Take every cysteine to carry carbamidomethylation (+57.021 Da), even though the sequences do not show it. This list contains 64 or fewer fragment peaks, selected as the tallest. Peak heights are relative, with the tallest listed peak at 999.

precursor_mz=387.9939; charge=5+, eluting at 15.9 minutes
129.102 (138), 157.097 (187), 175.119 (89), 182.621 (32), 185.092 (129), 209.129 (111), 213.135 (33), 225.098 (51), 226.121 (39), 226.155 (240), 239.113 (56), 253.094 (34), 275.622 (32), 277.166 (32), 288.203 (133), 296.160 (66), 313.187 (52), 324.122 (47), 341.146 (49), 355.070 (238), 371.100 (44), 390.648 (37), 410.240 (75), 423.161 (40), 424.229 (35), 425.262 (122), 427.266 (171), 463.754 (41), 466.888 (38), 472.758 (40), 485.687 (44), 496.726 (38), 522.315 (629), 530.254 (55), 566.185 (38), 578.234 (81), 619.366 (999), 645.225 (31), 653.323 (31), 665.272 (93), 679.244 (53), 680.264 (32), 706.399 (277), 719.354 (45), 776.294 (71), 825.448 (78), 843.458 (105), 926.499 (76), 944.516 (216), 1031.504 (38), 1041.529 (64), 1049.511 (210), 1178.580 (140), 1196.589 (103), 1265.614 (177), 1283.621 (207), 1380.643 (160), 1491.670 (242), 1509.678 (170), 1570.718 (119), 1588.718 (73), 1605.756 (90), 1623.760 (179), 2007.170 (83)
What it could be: {"KPSPQDSHDTHSPPHLR": "99%"}
PTMs: none
Molecular formula: C82H126N28O27
Monoisotopic mass: 1934.9347 Da
Error: -0.8 ppm
Explained intensity: 69%
Bonds covered: 14 of 16
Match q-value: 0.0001
Neutral mass: 1934.933 Da
Peaks accounted for:
129.102 138 ?
157.097 187 b3²⁺
175.119 89 y1
182.621 32 ?
185.092 129 int. PS
209.129 111 b2-NH3
213.135 33 y3²⁺
225.098 51 int. SH
226.121 39 int. PQ
226.155 240 b2
239.113 56 int. TH
253.094 34 int. HD
275.622 32 ?
277.166 32 ?
288.203 133 y2
296.160 66 b3-NH3
313.187 52 b3
324.122 47 ?
341.146 49 int. PQD
355.070 238 ?
371.100 44 ?
390.648 37 ?
410.240 75 b4
423.161 40 ?
424.229 35 ?
425.262 122 y3
427.266 171 ?
463.754 41 y8-H2O²⁺
466.888 38 y12³⁺
472.758 40 y8²⁺
485.687 44 ?
496.726 38 b9²⁺
522.315 629 y4
530.254 55 ?
566.185 38 ?
578.234 81 ?
619.366 999 y5
645.225 31 ?
653.323 31 b6
665.272 93 ?
679.244 53 ?
680.264 32 int. PQDSHD
706.399 277 y6
719.354 45 ?
776.294 71 ?
825.448 78 y7-H2O
843.458 105 y7
926.499 76 y8-H2O
944.516 216 ?
1031.504 38 ?
1041.529 64 y9-H2O
1049.511 210 ?
1178.580 140 y10-H2O
1196.589 103 y10
1265.614 177 y11-H2O
1283.621 207 y11
1380.643 160 y12-H2O
1491.670 242 ?
1509.678 170 y13-NH3
1570.718 119 ?
1588.718 73 ?
1605.756 90 y14-H2O
1623.760 179 y14
2007.170 83 ?

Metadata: enzyme=trypsin. Tandem mass spectra were obtained on Q Exactive.